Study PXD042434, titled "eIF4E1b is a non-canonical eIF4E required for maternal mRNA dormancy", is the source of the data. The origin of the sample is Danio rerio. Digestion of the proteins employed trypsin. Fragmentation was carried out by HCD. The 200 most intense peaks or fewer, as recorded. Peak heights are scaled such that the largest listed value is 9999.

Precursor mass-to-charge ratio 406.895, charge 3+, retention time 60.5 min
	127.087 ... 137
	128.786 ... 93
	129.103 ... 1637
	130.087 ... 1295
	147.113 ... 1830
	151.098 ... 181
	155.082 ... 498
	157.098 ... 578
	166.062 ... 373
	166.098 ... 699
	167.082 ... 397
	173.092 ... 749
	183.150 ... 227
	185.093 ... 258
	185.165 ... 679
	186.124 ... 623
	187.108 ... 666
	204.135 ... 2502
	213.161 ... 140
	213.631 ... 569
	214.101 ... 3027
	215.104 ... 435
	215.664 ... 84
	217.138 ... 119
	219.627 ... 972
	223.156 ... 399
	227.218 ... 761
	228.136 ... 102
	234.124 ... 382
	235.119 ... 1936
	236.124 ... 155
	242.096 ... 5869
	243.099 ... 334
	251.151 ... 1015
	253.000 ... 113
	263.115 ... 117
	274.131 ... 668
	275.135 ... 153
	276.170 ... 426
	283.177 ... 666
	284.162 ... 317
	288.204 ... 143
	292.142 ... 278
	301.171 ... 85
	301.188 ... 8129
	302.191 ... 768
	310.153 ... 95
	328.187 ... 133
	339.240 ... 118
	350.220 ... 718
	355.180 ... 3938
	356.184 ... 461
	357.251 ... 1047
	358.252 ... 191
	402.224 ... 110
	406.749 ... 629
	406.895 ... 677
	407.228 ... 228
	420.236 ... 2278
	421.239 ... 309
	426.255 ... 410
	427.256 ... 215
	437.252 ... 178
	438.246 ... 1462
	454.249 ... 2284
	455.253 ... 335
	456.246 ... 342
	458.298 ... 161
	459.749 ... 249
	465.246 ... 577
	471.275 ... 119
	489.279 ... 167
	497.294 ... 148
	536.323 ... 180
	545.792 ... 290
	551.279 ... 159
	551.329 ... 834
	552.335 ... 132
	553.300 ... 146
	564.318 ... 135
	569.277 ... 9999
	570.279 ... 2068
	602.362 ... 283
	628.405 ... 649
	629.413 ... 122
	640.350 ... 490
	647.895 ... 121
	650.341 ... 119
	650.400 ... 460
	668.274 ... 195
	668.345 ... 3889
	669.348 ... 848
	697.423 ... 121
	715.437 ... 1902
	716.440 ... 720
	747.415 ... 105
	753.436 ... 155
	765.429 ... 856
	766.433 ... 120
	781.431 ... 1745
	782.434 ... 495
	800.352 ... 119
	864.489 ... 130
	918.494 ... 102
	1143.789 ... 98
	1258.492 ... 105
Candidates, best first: not identified
Observed mass: 1217.663 Da